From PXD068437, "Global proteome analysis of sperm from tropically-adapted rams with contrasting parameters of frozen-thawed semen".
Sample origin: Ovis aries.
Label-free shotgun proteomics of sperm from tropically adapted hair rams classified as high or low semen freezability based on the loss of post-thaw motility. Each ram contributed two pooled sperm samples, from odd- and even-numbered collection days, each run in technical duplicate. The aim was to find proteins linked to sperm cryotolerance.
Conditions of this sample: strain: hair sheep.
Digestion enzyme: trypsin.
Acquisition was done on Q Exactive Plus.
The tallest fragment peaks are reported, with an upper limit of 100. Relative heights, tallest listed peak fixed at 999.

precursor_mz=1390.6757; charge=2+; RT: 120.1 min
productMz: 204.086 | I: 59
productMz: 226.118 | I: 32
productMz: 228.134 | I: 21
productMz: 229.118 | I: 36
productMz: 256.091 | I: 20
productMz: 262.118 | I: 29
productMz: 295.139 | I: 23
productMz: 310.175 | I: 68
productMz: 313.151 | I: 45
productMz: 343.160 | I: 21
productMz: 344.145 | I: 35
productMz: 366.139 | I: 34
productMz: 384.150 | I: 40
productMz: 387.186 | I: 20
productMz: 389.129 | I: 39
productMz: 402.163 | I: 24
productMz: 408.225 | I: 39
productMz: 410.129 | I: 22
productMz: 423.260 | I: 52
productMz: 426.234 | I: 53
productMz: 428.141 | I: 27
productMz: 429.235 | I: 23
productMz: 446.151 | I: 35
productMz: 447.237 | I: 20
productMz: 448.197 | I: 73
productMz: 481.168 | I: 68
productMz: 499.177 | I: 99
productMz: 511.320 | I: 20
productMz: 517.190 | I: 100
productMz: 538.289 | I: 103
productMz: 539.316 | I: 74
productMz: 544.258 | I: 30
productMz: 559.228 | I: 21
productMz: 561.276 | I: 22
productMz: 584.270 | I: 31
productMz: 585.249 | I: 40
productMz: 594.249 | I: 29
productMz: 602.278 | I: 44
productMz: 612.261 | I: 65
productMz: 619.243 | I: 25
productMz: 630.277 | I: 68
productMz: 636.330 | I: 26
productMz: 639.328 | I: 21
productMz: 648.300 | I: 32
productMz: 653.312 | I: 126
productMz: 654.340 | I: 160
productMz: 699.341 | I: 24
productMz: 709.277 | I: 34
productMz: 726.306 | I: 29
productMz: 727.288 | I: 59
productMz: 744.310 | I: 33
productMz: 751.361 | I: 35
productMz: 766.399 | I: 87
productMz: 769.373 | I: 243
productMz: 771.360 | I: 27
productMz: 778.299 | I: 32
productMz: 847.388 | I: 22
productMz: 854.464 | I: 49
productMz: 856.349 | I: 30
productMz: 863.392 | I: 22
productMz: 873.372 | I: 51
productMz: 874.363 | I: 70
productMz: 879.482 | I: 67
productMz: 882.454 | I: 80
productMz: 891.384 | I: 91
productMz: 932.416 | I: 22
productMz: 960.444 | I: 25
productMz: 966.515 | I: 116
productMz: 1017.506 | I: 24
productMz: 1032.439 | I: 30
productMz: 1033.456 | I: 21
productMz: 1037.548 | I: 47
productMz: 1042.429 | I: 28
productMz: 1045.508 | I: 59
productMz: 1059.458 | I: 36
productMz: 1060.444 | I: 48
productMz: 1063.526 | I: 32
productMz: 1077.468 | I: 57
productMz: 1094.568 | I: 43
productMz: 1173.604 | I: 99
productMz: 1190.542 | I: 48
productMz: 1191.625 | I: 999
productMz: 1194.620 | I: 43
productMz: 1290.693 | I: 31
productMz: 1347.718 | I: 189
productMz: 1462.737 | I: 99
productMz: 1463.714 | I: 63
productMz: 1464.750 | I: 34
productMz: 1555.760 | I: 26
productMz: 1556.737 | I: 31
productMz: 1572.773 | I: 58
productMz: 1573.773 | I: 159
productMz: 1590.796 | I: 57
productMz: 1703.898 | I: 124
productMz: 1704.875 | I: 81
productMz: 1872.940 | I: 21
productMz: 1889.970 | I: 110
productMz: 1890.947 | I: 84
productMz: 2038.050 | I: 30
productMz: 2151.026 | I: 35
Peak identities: y2 at 310.18; y3 at 423.26; y4 at 538.29; y5 at 653.31; y6 at 766.40; y7 at 879.48; y8 at 966.52; y9 at 1037.55; y10 at 1094.57; y11 at 1191.63; y12 at 1290.69; y13 at 1347.72; y14 at 1462.74; y15 at 1590.80; y16 at 1703.90; y17 at 1889.97; b5 at 402.16; b6 at 517.19; b7 at 630.28; b8 at 744.31; b9 at 891.38; b10 at 1077.47; b11 at 1190.54; y11-H2O at 1173.60; y15-H2O at 1572.77; y15-NH3 at 1573.77; y17-NH3 at 1872.94; b5-H2O at 384.15; b6-H2O at 499.18; b7-H2O at 612.26; b8-H2O at 726.31; b8-NH3 at 727.29; b9-H2O at 873.37; b9-NH3 at 874.36; b10-H2O at 1059.46; b10-NH3 at 1060.44; a7 at 602.28; a9 at 863.39; int PGA at 226.12; int IN at 228.13; int DI at 229.12; int NF at 262.12; int PGAS at 313.15; int DIN at 343.16; int LDD at 344.15; int GTDI at 387.19; int DGTD at 389.13; int PGASL at 426.23; int SLLD at 429.24; int FWI at 447.24; int NFW at 448.20; int PGASLL at 539.32
Possible identities:
#1 AGDGTDINFWIQDGVPGASLLDDLYK: 99%
Backbone bonds with an ion: 20 of 25